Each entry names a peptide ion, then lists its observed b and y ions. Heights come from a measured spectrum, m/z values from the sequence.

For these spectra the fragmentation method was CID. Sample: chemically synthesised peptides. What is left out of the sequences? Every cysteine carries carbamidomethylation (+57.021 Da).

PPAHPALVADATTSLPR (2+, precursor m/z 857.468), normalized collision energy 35
266.150   2 [b_3]
272.172   1 [y_2]
385.256   3 [y_3]
403.209   23 [b_4]
472.288   2 [y_4]
500.262   2 [b_5]
571.299   3 [b_6]
573.336   2 [y_5]
656.367   5 [y_13 2+]
674.383   2 [y_6]
684.383   6 [b_7]
724.896   5 [y_14 2+]
745.420   41 [y_7]
760.415   3 [y_15 2+]
783.451   7 [b_8]
808.941   18 [y_16 2+]
860.447   3 [y_8]
931.484   17 [y_9]
969.515   22 [b_10]
1030.553   15 [y_10]
1040.552   2 [b_11]
1143.637   10 [y_11]
1214.674   9 [y_12]
1311.727   100 [y_13]
1442.764   4 [b_15]
1448.786   5 [y_14]
1519.823   4 [y_15]

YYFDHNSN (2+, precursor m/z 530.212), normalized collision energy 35
220.093   4 [y_2]
327.134   36 [b_2]
334.136   1 [y_3]
367.149   2 [y_6 2+]
420.669   2 [b_6 2+]
464.185   3 [b_7 2+]
471.195   5 [y_4]
474.202   5 [b_3]
586.222   12 [y_5]
589.229   2 [b_4]
726.288   3 [b_5]
733.290   100 [y_6]
840.331   8 [b_6]
896.353   6 [y_7]
927.363   15 [b_7]

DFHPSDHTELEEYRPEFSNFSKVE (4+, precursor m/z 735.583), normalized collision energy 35
247.129   4 [y_2]
356.146   2 [b_9 3+]
375.224   2 [y_3]
400.162   21 [b_3]
418.670   4 [b_7 2+]
436.855   3 [b_11 3+]
447.226   1 [y_11 3+]
462.256   4 [y_4]
469.194   7 [b_8 2+]
533.715   14 [b_9 2+]
584.246   2 [b_5]
586.257   3 [b_14 3+]
590.257   11 [b_10 2+]
592.285   2 [y_10 2+]
609.324   5 [y_5]
618.608   2 [b_15 3+]
625.304   2 [y_15 3+]
654.778   11 [b_11 2+]
661.622   12 [b_16 3+]
668.318   2 [y_16 3+]
670.336   45 [y_11 2+]
699.273   28 [b_6]
702.000   5 [y_17 3+]
710.645   8 [b_17 3+]
719.299   13 [b_12 2+]
723.367   7 [y_6]
739.656   2 [b_18 3+]
747.687   4 [y_18 3+]
751.867   22 [y_12 2+]
777.670   8 [b_19 3+]
786.029   3 [y_19 3+]
800.831   3 [b_13 2+]
810.399   4 [y_7]
815.040   6 [y_20 3+]
816.389   20 [y_13 2+]
826.693   7 [b_20 3+]
836.332   9 [b_7]
847.391   100 [y_21 3+]
855.703   6 [b_21 3+]
878.882   4 [b_14 2+]
880.910   29 [y_14 2+]
893.077   8 [y_22 3+]
931.424   4 [b_23 3+]
937.380   33 [b_8]
957.468   4 [y_8]
991.929   2 [b_16 2+]
1001.973   19 [y_16 2+]
1052.497   9 [y_17 2+]
1065.464   4 [b_17 2+]
1066.422   4 [b_9]
1108.980   3 [b_18 2+]
1166.001   13 [b_19 2+]
1179.506   1 [b_10]
1183.563   2 [y_10]
1239.535   5 [b_20 2+]
1283.051   4 [b_21 2+]

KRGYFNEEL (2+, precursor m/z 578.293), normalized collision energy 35
261.145   2 [y_2]
285.203   3 [b_2]
383.703   4 [b_6 2+]
448.225   11 [b_7 2+]
504.230   26 [y_4]
505.288   6 [b_4]
512.746   100 [b_8 2+]
514.246   2 [y_8 2+]
651.298   1 [y_5]
652.357   9 [b_5]
766.399   9 [b_6]
895.442   15 [b_7]
1024.485   3 [b_8]
1027.484   3 [y_8]

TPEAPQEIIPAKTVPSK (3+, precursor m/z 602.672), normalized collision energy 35
199.108   14 [b_2]
234.145   1 [y_2]
266.160   2 [y_5 2+]
328.150   9 [b_3]
330.208   2 [y_6 2+]
331.198   8 [y_3]
399.187   13 [b_4]
414.253   50 [y_8 2+]
430.266   3 [y_4]
470.795   13 [y_9 2+]
527.337   13 [y_10 2+]
531.314   5 [y_5]
591.858   5 [y_11 2+]
624.299   2 [b_6]
655.888   3 [y_12 2+]
659.409   4 [y_6]
688.875   3 [b_13 2+]
704.414   100 [y_13 2+]
730.446   4 [y_7]
738.409   4 [b_14 2+]
739.932   43 [y_14 2+]
753.341   24 [b_7]
786.935   1 [b_15 2+]
804.454   50 [y_15 2+]
827.499   70 [y_8]
830.451   3 [b_16 2+]
852.980   7 [y_16 2+]
866.425   30 [b_8]
940.583   5 [y_9]
979.509   13 [b_9]

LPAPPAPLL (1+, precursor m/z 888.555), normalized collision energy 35
282.181   1 [b_3]
342.239   15 [y_3]
379.234   17 [b_4]
413.276   3 [y_4]
476.287   12 [b_5]
510.329   13 [y_5]
547.324   81 [b_6]
607.381   100 [y_6]
644.377   4 [b_7]
678.419   31 [y_7]
757.461   37 [b_8]
775.471   15 [y_8]

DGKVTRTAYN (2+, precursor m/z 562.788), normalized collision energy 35
296.124   12 [y_2]
301.151   9 [b_3]
400.219   30 [b_4]
415.230   12 [b_8 2+]
468.209   9 [y_4]
476.764   12 [y_8 2+]
496.762   76 [b_9 2+]
501.267   6 [b_5]
505.275   100 [y_9 2+]
624.310   9 [y_5]
657.368   6 [b_6]
725.358   61 [y_6]
824.426   45 [y_7]
829.453   21 [b_8]
992.516   27 [b_9]

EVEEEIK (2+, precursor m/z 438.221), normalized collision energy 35
147.113   47 [y_1]
229.118   6 [b_2]
259.645   16 [y_4 2+]
260.197   66 [y_2]
324.166   34 [y_5 2+]
358.161   3 [b_3]
373.700   6 [y_6 2+]
389.239   69 [y_3]
518.282   100 [y_4]
616.246   9 [b_5]
647.325   47 [y_5]
729.330   3 [b_6]

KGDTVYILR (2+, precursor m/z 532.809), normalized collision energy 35
175.119   8 [y_1]
186.124   2 [b_2]
288.203   8 [y_2]
301.151   13 [b_3]
401.287   11 [y_3]
402.198   4 [b_4]
440.250   3 [y_7 2+]
468.761   2 [y_8 2+]
501.267   13 [b_5]
564.350   50 [y_4]
663.419   23 [y_5]
664.330   12 [b_6]
764.466   42 [y_6]
777.414   8 [b_7]
879.493   23 [y_7]
890.498   10 [b_8]
936.515   100 [y_8]

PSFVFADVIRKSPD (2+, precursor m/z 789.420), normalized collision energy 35
231.098   9 [y_2]
318.130   8 [y_3]
332.160   12 [b_3]
407.743   2 [y_7 2+]
431.229   13 [b_4]
446.225   5 [y_4]
465.256   2 [y_8 2+]
500.775   2 [y_9 2+]
566.811   5 [b_10 2+]
574.309   5 [y_10 2+]
578.297   8 [b_5]
602.326   21 [y_5]
623.843   10 [y_11 2+]
630.859   19 [b_11 2+]
649.334   10 [b_6]
674.375   100 [b_12 2+]
697.377   25 [y_12 2+]
715.410   19 [y_6]
722.901   35 [b_13 2+]
740.893   19 [y_13 2+]
764.361   29 [b_7]
814.478   36 [y_7]
863.430   6 [b_8]
929.505   28 [y_8]
976.514   5 [b_9]
1000.542   38 [y_9]
1132.615   17 [b_10]
1147.611   49 [y_10]
1246.679   10 [y_11]
1260.710   25 [b_11]
1347.742   32 [b_12]
1393.747   1 [y_12]

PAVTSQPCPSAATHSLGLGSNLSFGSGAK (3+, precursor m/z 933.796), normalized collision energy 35
369.213   2 [b_4]
456.245   1 [b_5]
566.293   7 [y_6]
584.304   8 [b_6]
653.325   2 [y_7]
746.846   2 [b_15 2+]
766.409   4 [y_8]
803.388   3 [b_16 2+]
816.921   1 [y_17 2+]
831.899   1 [b_17 2+]
841.387   2 [b_8]
852.439   2 [y_18 2+]
880.452   4 [y_9]
888.441   5 [b_18 2+]
916.952   3 [b_19 2+]
967.484   3 [y_10]
980.000   4 [y_21 2+]
1017.489   2 [b_21 2+]
1024.506   10 [y_11]
1025.472   6 [b_10]
1060.016   3 [y_22 2+]
1074.031   2 [b_22 2+]
1108.542   100 [y_23 2+]
1117.547   1 [b_23 2+]
1137.590   3 [y_12]
1172.571   2 [y_24 2+]
1191.081   1 [b_24 2+]
1194.611   12 [y_13]
1216.087   16 [y_25 2+]
1266.611   20 [y_26 2+]
1268.594   2 [b_13]
1307.695   4 [y_14]
1316.145   6 [y_27 2+]
1351.664   1 [y_28 2+]
1394.727   3 [y_15]

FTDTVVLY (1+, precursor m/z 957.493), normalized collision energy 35
364.150   5 [b_3]
465.198   4 [b_4]
493.302   1 [y_4]
564.266   28 [b_5]
663.335   60 [b_6]
776.419   100 [b_7]

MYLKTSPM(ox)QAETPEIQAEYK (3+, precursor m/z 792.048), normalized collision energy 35
295.111   8 [b_2]
310.176   6 [y_2]
362.689   2 [b_6 2+]
408.195   9 [b_3]
439.219   3 [y_3]
484.733   3 [b_8 2+]
489.251   18 [y_8 2+]
510.256   10 [y_4]
536.290   4 [b_4]
539.774   23 [y_9 2+]
548.762   10 [b_9 2+]
584.280   18 [b_10 2+]
604.296   4 [y_10 2+]
637.338   7 [b_5]
638.314   12 [y_5]
639.814   7 [y_11 2+]
648.802   38 [b_11 2+]
699.326   89 [b_12 2+]
703.844   5 [y_12 2+]
724.370   17 [b_6]
747.852   8 [b_13 2+]
751.398   15 [y_6]
777.361   16 [y_13 2+]
812.373   3 [b_14 2+]
825.888   14 [y_14 2+]
868.915   5 [b_15 2+]
869.404   11 [y_15 2+]
880.441   6 [y_7]
919.927   3 [y_16 2+]
932.945   7 [b_16 2+]
968.458   13 [b_8]
977.494   100 [y_8]
983.975   3 [y_17 2+]
1032.984   12 [b_18 2+]
1040.517   21 [y_18 2+]
1078.542   38 [y_9]
1096.517   6 [b_9]
1114.516   8 [b_19 2+]
1122.049   4 [y_19 2+]
1167.554   7 [b_10]
1207.584   25 [y_10]
1278.621   6 [y_11]
1296.596   6 [b_11]
1397.644   9 [b_12]

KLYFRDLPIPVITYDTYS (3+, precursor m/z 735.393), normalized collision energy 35
269.113   3 [y_2]
412.227   1 [b_6 2+]
468.769   1 [b_7 2+]
517.295   1 [b_8 2+]
573.837   28 [b_9 2+]
622.364   3 [b_10 2+]
648.251   4 [y_5]
671.898   12 [b_11 2+]
708.419   4 [b_5]
749.299   4 [y_6]
778.964   13 [b_13 2+]
860.495   9 [b_14 2+]
862.383   4 [y_7]
918.009   22 [b_15 2+]
968.533   100 [b_16 2+]
1050.064   27 [b_17 2+]
1058.504   10 [y_9]
1146.667   4 [b_9]